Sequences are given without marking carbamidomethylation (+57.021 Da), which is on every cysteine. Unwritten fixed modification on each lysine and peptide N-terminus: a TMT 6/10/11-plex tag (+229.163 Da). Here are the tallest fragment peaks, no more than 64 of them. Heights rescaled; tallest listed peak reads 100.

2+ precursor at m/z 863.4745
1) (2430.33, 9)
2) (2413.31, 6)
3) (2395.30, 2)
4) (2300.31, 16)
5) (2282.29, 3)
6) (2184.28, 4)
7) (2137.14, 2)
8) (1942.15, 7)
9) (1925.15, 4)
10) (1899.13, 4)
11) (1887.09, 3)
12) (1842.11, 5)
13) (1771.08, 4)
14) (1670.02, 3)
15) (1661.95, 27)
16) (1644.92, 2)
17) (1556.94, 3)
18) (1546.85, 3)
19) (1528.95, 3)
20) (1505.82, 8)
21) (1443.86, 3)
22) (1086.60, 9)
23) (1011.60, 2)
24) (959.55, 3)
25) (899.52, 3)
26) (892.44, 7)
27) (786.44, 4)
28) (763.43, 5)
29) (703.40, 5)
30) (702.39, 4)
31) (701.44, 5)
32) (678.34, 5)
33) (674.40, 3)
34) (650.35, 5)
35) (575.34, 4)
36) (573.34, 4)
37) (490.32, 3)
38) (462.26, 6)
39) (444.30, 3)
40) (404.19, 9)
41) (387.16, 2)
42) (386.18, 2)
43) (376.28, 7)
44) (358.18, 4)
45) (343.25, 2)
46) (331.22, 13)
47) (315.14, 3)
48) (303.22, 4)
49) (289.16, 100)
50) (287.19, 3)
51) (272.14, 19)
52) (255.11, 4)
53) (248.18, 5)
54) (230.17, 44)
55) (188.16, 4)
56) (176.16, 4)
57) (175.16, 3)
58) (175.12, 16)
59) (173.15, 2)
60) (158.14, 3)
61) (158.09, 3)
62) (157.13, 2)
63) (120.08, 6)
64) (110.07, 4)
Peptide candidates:
  TMLQM(ox)ILCNK | 0.90
Precursor mass error: -2.8 ppm; Share of listed intensity explained: 22%; Cleavages seen: 8 of 9; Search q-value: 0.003
Marked peaks: y1 (376.28) | y2 (490.32) | y3 (650.35) | y4 (763.43) | b1 (331.22) | b2 (462.26) | b3 (575.34) | b4 (703.40) | y6-CH4SO (959.55) | b5-CH4SO (786.44) | b6-CH4SO (899.52) | a1 (303.22) | tag ion (230.17)

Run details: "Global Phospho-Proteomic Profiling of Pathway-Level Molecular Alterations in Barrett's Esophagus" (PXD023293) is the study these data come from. Sample species: Homo sapiens. Cleaved with trypsin. The instrument used was Q Exactive HF-X. Multiply charged fragments may be listed at their singly charged m/z, since the data were charge-deconvoluted.